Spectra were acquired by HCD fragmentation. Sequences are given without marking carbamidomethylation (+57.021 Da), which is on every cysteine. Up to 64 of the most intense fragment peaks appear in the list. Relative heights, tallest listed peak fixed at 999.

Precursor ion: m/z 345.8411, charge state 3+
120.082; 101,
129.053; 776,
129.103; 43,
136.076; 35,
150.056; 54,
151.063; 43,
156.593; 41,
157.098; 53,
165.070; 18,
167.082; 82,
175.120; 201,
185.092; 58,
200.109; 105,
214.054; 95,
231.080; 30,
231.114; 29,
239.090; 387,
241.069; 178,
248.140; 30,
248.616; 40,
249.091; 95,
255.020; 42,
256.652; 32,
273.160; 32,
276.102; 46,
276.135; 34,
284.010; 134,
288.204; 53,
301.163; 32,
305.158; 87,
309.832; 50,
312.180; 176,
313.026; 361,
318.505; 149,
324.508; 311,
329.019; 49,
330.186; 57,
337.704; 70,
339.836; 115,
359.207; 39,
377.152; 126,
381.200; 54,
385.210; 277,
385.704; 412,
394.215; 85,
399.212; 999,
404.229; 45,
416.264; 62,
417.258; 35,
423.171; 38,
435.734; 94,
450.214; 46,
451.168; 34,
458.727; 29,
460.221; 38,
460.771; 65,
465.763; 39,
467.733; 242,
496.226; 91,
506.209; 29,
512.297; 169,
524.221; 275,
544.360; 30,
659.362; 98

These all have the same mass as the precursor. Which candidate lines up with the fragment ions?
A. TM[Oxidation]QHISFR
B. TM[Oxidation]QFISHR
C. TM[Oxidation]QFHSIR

B
In terms of matched b and y ions, the counts are 7 for A, 14 for B and 11 for C.

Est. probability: 0.99
Labelled peaks:
  120.082 immonium F
  156.593 y2++
  175.120 y1
  185.092 b2-CH4SO
  200.109 y3++
  231.080 b2-H2O
  248.140 y4-NH3++
  249.091 b2
  256.652 y4++
  276.102 internal M[Oxidation]Q
  276.135 internal QF
  312.180 y2
  324.508 p-CH4SO+++
  330.186 y5++
  339.836 p-H2O+++
  377.152 b3
  381.200 y3-H2O
  385.210 y6-H2O++
  385.704 y6-NH3++
  394.215 y6++
  399.212 y3
  423.171 internal M[Oxidation]QF
  435.734 y7-CH4SO++
  458.727 y7-H2O++
  460.221 b4-CH4SO
  467.733 y7++
  496.226 a4
  506.209 b4-H2O
  512.297 y4
  524.221 b4
  659.362 y5